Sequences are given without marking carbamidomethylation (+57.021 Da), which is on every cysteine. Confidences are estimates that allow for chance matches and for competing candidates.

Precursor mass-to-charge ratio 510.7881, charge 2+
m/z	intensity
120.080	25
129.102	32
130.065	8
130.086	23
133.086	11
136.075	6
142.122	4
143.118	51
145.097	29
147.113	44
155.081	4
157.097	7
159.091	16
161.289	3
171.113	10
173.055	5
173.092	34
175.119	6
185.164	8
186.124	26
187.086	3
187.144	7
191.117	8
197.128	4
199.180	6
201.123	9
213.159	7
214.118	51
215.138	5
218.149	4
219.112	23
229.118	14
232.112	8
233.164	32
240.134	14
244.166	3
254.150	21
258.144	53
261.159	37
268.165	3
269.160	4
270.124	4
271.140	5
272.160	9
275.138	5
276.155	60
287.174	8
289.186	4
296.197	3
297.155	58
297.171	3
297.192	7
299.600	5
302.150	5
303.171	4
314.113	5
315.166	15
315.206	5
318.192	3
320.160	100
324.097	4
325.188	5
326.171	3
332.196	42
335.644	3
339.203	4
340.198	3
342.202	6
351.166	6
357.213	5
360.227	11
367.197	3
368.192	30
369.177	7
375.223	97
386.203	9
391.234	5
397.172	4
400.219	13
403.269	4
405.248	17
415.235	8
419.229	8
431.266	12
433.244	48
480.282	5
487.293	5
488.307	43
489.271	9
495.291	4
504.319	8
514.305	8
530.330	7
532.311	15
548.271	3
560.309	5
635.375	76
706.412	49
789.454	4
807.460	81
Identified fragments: immonium F (120.080); y1-H2O (129.102); y1-NH3 (130.086); int(TA-CO) (145.097); y1 (147.113); int(TA-H2O) (155.081); int(TA) (173.092); int(IV-CO) (185.164); a2 (186.124); int(IT-CO) (187.144); int(AF-CO) (191.117); int(IT-H2O) (197.128); int(VE-CO) (201.123); int(IV) (213.159); b2 (214.118); int(IT) (215.138); int(AF) (219.112); int(VE) (229.118); int(FI-CO) (233.164); y2-H2O (258.144); int(FI) (261.159); y2 (276.155); a3 (287.174); b3-H2O (297.155); int(TAF-H2O) (302.150); b3 (315.166); y5^2 (318.192); int(TAF) (320.160); int(AFI) (332.196); int(IVE) (342.202); y3-H2O (357.213); int(FIV) (360.227); b4-H2O (368.192); y3 (375.223); b4 (386.203); int(AFIV) (431.266); int(ITAF) (433.244); y4 (488.307); int(FIVE) (489.271); y5 (635.375); y6 (706.412); y7-H2O (789.454); y7 (807.460)
Ranking:
1. (carb)-GITAFIVEK, probability 99%
Elemental formula: C47H77N11O14 | Calculated mass: 1019.5651 Da | Precursor mass error: -3.4 ppm | Share of listed intensity explained: 75% | Backbone bonds with an ion: 7 of 8 | Protein match: Isovaleryl-CoA dehydrogenase, mitochondrial (IVD, P26440) | Order taken from the database: G1-I2

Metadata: The sample under study is from Homo sapiens. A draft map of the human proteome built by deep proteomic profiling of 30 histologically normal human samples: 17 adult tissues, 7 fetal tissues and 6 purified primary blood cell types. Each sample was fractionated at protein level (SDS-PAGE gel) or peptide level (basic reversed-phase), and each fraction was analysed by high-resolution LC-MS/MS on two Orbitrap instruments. Recorded for this sample: clinical group: histologically normal; time: adult; material: monocytes; extract: basic reversed-phase peptide fractionation; method: basic reversed-phase fractionation, LTQ Orbitrap Elite; fraction: 24. The protease here was trypsin. Ions fragmented via HCD.